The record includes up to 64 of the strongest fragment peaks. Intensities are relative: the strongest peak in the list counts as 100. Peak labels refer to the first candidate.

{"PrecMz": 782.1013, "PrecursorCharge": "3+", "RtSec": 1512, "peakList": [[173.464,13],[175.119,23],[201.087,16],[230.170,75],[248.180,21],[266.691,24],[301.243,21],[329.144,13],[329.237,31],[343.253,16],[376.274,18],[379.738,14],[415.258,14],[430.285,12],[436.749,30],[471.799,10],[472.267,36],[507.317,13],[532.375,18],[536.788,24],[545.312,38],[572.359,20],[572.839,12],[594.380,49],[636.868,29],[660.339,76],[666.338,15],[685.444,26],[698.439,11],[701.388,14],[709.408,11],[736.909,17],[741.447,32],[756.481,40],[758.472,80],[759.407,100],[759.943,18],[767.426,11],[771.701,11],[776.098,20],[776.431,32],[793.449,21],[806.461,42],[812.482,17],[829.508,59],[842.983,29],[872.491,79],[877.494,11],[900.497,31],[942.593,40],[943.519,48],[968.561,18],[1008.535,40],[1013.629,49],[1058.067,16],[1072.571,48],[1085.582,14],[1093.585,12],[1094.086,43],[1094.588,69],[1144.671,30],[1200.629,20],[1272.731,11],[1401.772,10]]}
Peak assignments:
175.119 y1
201.087 int. AE
230.170 cleaved tag
266.691 y2^2+
301.243 a1
329.144 int. AEQ
329.237 b1
379.738 y4^2+
415.258 y5^2+
430.285 b2
471.799 y6^2+
507.317 y7^2+
532.375 y2
545.312 b3
572.839 y8^2+
636.868 y9^2+
660.339 b4
701.388 y10^2+
736.909 y11^2+
741.447 y4-NH3
758.472 y4
759.407 b5
776.098 precursor-H2O^3+
776.431 precursor-NH3^3+
793.449 y12^2+
812.482 y5-NH3
829.508 y5
842.983 y13^2+
872.491 b6
900.497 y14^2+
942.593 y6
1008.535 y16^2+
1013.629 y7
1072.571 b8
1144.671 y8
1200.629 b9
1272.731 y9
1401.772 y10
Putative peptide: [+229.1629]-VTDDVLAEQMALAPEK[+229.1629]R - 99%
Formula: C96[13C]8H176N24[15N]2O32S
Monoisotopic mass: 2343.2874 Da
Precursor mass error: -2.3 ppm
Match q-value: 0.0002
Protein match: Pantoate--beta-alanine ligase (CTHT_0031170, G0S4J3)
Observed mass: 2343.282 Da
Order not fixed by the main ion series: P14-E15

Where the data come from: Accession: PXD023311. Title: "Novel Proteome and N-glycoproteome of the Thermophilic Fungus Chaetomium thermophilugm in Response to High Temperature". The origin of the sample is Thermochaetoides thermophila. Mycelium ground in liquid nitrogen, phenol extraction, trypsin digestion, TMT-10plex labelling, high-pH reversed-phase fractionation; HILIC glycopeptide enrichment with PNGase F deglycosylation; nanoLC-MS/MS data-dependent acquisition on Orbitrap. Experimental condition: strain: CGMCC 3.17990; material: mycelium; medium: CCM medium; time: 3 days growth; temperature: 30, 50 and 55 °C mixed in one TMT set; fraction: 14. The digest was prepared with trypsin. Recorded with HCD fragmentation (instrument: Q Exactive Plus).